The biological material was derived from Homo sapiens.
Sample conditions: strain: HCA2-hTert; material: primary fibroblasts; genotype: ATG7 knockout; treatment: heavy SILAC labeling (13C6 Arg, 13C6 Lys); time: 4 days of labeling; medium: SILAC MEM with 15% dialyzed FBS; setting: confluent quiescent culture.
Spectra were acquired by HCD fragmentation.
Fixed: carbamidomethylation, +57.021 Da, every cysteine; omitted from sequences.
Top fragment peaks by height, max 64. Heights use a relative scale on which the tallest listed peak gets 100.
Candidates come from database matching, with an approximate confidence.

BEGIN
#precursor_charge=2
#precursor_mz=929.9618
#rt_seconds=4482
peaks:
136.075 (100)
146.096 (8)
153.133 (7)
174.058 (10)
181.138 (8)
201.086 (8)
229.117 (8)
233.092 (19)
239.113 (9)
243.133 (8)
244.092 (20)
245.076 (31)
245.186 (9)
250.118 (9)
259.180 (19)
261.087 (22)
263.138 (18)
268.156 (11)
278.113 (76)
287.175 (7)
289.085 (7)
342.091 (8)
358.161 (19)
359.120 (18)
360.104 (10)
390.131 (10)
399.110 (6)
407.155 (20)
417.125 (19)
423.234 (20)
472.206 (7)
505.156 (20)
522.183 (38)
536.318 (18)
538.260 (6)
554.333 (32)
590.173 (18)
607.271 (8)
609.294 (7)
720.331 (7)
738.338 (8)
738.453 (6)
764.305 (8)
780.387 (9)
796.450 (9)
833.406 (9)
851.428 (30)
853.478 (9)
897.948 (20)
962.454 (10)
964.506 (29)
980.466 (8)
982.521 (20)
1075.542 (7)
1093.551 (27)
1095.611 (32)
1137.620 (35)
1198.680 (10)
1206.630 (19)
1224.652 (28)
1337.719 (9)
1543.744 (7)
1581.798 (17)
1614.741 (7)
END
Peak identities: 245.186 (y2), 554.333 (y5), 738.453 (y7), 853.478 (y8), 982.521 (y9), 1095.611 (y10), 1224.652 (y11), 1337.719 (y12), 1581.798 (y14), 278.113 (b2), 407.155 (b3), 522.183 (b4), 764.305 (b6), 1614.741 (b14), 536.318 (y5-H2O), 964.506 (y9-H2O), 1206.630 (y11-H2O), 261.087 (b2-NH3), 390.131 (b3-NH3), 505.156 (b4-NH3), 250.118 (a2), 229.117 (internal DL), 239.113 (internal HT), 243.133 (internal LE), 244.092 (internal NE), 245.076 (internal ED), 358.161 (internal EDL), 359.120 (internal NED), 423.234 (internal AIHT), 472.206 (internal NEDL), 136.075 (Y immonium)
Assignment: YNEDLELEDAIHTAIL
Confidence: 99%
Theoretical neutral mass: 1857.8996 Da | Error: +5.1 ppm | Intensity explained: 63% | Bond coverage: 10 of 15 | Species: Homo sapiens | Observed mass: 1857.909 Da | Order taken from the database: Y1-N2, A10-I11, H12-A14